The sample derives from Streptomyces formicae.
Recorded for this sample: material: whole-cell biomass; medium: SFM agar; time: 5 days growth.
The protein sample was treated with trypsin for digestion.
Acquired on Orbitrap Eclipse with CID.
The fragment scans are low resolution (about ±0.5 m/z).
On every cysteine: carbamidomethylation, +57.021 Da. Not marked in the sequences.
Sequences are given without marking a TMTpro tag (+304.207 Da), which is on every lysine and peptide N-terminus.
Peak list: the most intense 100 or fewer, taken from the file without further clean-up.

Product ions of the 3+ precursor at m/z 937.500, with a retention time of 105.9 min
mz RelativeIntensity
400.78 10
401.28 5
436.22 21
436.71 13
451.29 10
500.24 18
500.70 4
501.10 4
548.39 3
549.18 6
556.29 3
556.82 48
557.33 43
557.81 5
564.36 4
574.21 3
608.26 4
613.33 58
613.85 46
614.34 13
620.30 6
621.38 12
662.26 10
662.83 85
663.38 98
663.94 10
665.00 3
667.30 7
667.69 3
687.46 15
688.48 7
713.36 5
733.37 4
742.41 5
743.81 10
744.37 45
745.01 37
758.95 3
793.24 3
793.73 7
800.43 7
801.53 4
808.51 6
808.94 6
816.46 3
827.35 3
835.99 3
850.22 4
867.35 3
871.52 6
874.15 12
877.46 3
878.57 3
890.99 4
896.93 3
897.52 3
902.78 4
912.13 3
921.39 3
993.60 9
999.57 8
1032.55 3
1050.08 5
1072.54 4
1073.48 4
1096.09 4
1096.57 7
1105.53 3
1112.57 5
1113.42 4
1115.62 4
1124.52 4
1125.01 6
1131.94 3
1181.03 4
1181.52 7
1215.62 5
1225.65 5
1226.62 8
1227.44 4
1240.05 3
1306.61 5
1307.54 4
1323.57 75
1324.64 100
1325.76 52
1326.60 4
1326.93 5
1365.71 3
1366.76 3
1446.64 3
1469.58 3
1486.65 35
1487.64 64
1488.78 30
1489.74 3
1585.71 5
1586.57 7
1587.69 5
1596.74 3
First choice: GPDILAQLLVYPNTDYLADTASR - 0.99
Formula: C120[13C]7H201N29[15N]2O40; Explained intensity: 48%; Cleavages seen: 12 of 22; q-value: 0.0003; Measured neutral mass: 2809.478 Da
Assignments: b10 = 1324.64 | y12 = 1323.57 | b11 = 1487.64 | b10 13C = 1325.76 | y10++ or b8++ = 556.82 | y11++ = 613.85 | y13 = 1486.65 | b11 13C = 1488.78 | b6++ = 436.22 | b7++ = 500.24 | b4 = 687.46 | b5++ = 400.78 | y12++ = 662.26 | y13++ = 743.81 | y9-H2O = 993.60 | b7 = 999.57 | y11 = 1226.62 | b5 = 800.43 | b4 13C = 688.48 | b6 = 871.52 | y6 = 620.30 | y5 = 549.18 | y14 = 1585.71 | b9 = 1225.65 | y7 = 733.37 | b5 13C = 801.53 | y11 13C = 1227.44 | b3 = 574.21 | b3-H2O = 556.29